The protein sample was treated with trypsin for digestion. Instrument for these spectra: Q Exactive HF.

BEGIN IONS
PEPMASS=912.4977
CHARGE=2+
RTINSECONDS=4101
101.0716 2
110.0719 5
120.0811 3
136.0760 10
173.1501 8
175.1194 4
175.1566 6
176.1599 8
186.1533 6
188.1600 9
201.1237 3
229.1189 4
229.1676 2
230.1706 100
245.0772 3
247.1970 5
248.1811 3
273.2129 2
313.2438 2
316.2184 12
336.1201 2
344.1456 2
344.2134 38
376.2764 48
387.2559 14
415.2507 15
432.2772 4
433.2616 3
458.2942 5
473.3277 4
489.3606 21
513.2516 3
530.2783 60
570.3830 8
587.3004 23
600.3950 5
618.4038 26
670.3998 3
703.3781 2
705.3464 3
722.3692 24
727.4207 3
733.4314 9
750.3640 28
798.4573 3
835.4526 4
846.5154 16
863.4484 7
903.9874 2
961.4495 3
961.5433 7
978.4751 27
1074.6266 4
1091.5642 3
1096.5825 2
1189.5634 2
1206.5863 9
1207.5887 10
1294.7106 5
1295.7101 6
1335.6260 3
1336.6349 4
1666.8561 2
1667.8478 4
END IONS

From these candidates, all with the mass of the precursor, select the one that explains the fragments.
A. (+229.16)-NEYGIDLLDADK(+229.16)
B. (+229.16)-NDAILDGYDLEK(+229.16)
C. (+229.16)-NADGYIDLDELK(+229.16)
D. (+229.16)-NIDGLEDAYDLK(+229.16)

C
Count the b and y ions that match: 2 for A, 8 for B, 18 for C and 4 for D.

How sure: firm, 99%
Marked peaks: imm Y 136.0760; ID-CO internal 201.1237; ID internal 229.1189; intact tag 230.1706; DE internal 245.0772; a1 316.2184; DGY internal 336.1201; DLD internal 344.1456; b1 344.2134; y1 376.2764; a2 387.2559; b2 415.2507; y2 489.3606; b3-NH3 513.2516; b3 530.2783; b4 587.3004; y3-H2O 600.3950; y3 618.4038; a5 722.3692; y4 733.4314; b5 750.3640; a6 835.4526; y5 846.5154; b6 863.4484; prec-NH3++ 903.9874; b7-NH3 961.4495; y6 961.5433; b7 978.4751; y7 1074.6266; b8 1091.5642; b9-NH3 1189.5634; b9 1206.5863; b9 13C 1207.5887; y9 1294.7106; y9 13C 1295.7101; b10 1335.6260; b10 13C 1336.6349